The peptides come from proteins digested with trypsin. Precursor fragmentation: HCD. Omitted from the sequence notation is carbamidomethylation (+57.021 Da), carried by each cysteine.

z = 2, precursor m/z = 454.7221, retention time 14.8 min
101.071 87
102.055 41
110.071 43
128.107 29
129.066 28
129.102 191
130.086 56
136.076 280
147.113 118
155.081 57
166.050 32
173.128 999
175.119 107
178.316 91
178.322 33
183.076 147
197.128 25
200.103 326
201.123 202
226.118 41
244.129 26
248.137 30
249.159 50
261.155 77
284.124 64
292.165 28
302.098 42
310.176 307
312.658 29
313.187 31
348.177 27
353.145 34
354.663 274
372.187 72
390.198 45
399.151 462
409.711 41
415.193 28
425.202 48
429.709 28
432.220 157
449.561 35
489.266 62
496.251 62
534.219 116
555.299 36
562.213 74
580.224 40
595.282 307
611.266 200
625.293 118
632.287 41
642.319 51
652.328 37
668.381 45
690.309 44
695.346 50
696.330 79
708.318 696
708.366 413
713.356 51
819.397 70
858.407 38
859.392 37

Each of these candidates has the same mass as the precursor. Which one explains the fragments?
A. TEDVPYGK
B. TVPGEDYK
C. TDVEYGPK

Candidate B.

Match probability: 99%
Annotated peaks: 147.11 is y1 +K, 310.18 is y2 +Y, 425.20 is y3 +D, 611.27 is y5 +GE, 708.32 is y6 +P, 354.66 is y6 2+, 201.12 is b2 +TV, 129.10 is y1-H2O, 130.09 is y1-NH3, 292.17 is y2-H2O, 690.31 is y6-H2O, 173.13 is a2, 155.08 is internal PG, 197.13 is internal VP, 284.12 is internal PGE, 302.10 is internal GED, 399.15 is internal PGED, 562.21 is internal PGEDY, 102.06 is immonium E, 136.08 is immonium Y
Further peaks fit a co-eluting peptide: QIRDEAYVENK/3 at m/z 455.57, with 261.16 is y2, 390.20 is y3, 489.27 is y4, 642.32 is b5, 652.33 is y5, 713.36 is b6